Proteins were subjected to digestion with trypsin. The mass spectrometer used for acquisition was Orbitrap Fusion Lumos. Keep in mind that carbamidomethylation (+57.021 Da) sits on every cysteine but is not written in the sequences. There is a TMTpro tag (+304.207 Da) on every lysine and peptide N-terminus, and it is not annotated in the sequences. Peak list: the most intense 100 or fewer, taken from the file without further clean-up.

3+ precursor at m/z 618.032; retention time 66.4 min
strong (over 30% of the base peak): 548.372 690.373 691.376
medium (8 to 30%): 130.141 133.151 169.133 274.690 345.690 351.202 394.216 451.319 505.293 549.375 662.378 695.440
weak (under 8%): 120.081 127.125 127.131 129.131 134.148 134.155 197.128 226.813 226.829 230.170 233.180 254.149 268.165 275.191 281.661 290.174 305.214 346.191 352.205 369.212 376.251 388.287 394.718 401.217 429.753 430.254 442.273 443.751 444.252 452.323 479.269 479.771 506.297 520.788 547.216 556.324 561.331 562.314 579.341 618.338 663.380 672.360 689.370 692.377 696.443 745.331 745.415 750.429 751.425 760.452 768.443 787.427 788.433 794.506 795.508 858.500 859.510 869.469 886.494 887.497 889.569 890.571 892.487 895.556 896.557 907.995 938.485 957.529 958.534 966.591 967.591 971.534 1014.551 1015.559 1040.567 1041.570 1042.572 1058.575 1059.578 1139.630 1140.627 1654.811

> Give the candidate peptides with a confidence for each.
AEGQPVATVFPK [almost certain, 99%]

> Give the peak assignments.
imm F = 120.081, reporter = 127.125, reporter = 127.131, reporter = 129.131, reporter = 130.141, reporter = 133.151, reporter = 134.148, reporter = 134.155, int(PV-28) = 169.133, int(PV) = 197.128, int(PVA) = 268.165, y2(2+) = 274.690, y2(2+) iso1 = 275.191, intact tag = 305.214, int(PVAT) = 369.212, b1 = 376.251, y1 = 451.319, y1 iso1 = 452.323, b2 = 505.293, b2 iso1 = 506.297, y2 = 548.372, y2 iso1 = 549.375, b3 = 562.314, a4 = 662.378, a4 iso1 = 663.380, b4-18 = 672.360, b4 = 690.373, b4 iso1 = 691.376, b4 iso2 = 692.377, y3 = 695.440, y3 iso1 = 696.443, b5 = 787.427, b5 iso1 = 788.433, y4 = 794.506, y4 iso1 = 795.508, a6 = 858.500, a6 iso1 = 859.510, b6-17 = 869.469, b6 = 886.494, b6 iso1 = 887.497, y5 = 895.556, y5 iso1 = 896.557, b7 = 957.529, b7 iso1 = 958.534, y6 = 966.591, y6 iso1 = 967.591, b8-18 = 1040.567, b8-18 iso1 = 1041.570, b8-18 iso2 = 1042.572, b8 = 1058.575, b8 iso1 = 1059.578, b9-18 = 1139.630, b9-17 = 1140.627

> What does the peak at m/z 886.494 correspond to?
It is b6 at m/z 886.494: the first 6 residues (AEGQPV), charge 1+.

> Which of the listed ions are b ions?
b1, b2, b3, b4, b5, b6, b7 and b8.

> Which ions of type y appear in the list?
y1, y2, y3, y4, y5 and y6.

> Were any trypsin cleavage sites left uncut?
No missed sites.